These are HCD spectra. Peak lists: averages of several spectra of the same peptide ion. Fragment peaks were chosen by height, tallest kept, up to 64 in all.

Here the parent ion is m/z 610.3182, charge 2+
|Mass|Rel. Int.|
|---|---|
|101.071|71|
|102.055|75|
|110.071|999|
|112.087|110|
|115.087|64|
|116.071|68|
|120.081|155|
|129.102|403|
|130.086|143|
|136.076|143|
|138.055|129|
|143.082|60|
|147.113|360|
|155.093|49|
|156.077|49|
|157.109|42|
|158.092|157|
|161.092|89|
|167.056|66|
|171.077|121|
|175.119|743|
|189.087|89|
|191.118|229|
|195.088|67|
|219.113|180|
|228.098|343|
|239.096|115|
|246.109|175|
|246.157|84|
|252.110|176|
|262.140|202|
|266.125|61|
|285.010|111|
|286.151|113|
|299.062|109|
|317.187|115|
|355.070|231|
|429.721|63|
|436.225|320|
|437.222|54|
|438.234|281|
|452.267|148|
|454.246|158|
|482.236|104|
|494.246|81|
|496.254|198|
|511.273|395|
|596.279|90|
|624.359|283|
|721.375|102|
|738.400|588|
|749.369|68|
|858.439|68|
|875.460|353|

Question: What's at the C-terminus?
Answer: Arginine (R).

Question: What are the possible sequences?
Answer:
- TSGVHNIGHAAR (confidence 99%)

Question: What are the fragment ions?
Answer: 110.07 is immonium H | 112.09 is immonium R-NH3 | 115.09 is internal-AA-CO | 143.08 is internal-AA | 157.11 is y1-H2O | 158.09 is y1-NH3 | 161.09 is a2 | 171.08 is b2-H2O | 175.12 is y1 | 189.09 is b2 | 195.09 is internal-GH | 228.10 is b3-H2O | 246.11 is b3 | 246.16 is y2 | 252.11 is internal-HN | 266.13 is internal-GHA | 429.72 is y8-NH3^2+ | 437.22 is y4-NH3 | 438.23 is y8^2+ | 454.25 is a5 | 482.24 is b5 | 494.25 is y5-NH3 | 511.27 is y5 | 596.28 is b6 | 624.36 is y6 | 721.38 is y7-NH3 | 738.40 is y7 | 858.44 is y8-NH3 | 875.46 is y8

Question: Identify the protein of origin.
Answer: 3-oxoacyl-[acyl-carrier-protein] synthase 2 (fabF, P0AAI5), residues 165 to 176.

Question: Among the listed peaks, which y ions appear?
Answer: y1, y2, y5, y6, y7 and y8.

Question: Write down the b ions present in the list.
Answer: b2, b3, b5 and b6.

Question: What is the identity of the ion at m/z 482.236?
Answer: The annotation at m/z 482.236 is b5, which stands for the first 5 residues (TSGVH), charge 1+.